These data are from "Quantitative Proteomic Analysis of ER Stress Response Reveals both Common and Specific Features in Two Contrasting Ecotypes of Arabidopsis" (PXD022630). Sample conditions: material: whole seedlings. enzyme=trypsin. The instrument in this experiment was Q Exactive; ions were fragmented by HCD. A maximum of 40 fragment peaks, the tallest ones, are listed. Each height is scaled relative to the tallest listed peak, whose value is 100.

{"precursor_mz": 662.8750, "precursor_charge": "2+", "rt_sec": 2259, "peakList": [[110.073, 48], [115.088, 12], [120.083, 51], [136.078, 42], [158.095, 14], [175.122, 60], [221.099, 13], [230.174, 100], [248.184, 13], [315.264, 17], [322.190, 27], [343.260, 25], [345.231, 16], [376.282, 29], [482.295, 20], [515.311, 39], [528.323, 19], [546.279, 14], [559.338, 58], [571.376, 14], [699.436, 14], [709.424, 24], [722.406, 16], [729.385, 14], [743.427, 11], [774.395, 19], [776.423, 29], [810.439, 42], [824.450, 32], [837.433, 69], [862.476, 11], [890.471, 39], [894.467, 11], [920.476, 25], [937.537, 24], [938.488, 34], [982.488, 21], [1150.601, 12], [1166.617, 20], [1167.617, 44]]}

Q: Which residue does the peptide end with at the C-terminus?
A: R (arginine).

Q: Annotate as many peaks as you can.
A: y1 = 175.122; y2 = 322.190; y6 = 810.439; y8 = 982.488; b1 = 343.260; b3 = 515.311; b5 = 776.423; b6 = 890.471; y1-NH3 = 158.095; a1 = 315.264; a6 = 862.476; imm. F = 120.083; intact tag = 230.174

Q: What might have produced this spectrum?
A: {"(tmt)-LGDFNNLFR": "very high"}